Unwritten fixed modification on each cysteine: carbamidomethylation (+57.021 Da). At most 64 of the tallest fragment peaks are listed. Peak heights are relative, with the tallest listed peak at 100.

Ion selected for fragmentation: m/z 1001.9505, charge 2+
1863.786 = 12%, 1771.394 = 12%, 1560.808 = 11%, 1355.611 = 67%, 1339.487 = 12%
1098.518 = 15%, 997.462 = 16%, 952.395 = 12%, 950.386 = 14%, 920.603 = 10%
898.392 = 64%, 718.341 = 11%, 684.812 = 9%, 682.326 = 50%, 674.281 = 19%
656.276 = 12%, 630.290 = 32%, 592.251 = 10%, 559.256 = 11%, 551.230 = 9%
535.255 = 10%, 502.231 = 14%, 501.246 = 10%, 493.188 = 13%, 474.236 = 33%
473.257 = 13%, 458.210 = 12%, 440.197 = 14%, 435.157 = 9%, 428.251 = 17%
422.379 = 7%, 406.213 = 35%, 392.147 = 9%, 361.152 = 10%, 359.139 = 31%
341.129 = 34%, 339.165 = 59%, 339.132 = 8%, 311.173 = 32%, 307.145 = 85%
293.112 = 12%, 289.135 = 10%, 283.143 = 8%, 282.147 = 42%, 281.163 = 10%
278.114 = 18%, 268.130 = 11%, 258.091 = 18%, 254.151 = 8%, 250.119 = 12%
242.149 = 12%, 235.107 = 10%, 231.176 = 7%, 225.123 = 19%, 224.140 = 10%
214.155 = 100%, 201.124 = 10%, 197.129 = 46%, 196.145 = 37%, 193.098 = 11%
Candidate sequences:
- QIGGYEPCTVTDFEVCK (firm)
Mods: only the fixed ones
Neutral mass: 2001.886 Da
Specificity: one end was not made by the enzyme
Explained peaks: 214.155 a2+, 307.145 y2+, 1355.611 y11+, 898.392 y7+, 339.165 b4-NH3+, 682.326 y5+, 282.147 b3-NH3+, 406.213 y3+, 341.129 int. PCT-H2O, 630.290 b6-H2O+, 359.139 int. PCT, 225.123 b2-NH3+, 674.281 int. PCTVTD, 258.091 int. PC, 278.114 int. GGY, 997.462 y8+, 1098.518 y9+, 502.231 b5-NH3+, 293.112 int. YE, 242.149 b2+, 458.210 int. PCTV, 559.256 int. PCTVT, 289.135 y2-H2O+, 201.124 int. TV, 224.140 b2-H2O+, 501.246 b5-H2O+, 281.163 b3-H2O+, 535.255 y4+, 392.147 int. DFE

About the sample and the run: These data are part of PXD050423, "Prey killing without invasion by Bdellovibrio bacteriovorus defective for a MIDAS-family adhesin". Sample conditions: organism: Escherichia coli prey with Bdellovibrio bacteriovorus predator; strain: B. bacteriovorus HD100 Δbd0875 on E. coli S17-1; material: empty bdelloplasts enriched by Percoll gradient; genotype: predator deletion of bd0875 (MIDAS adhesin). The digest was prepared with trypsin. Acquisition: HCD on Q Exactive.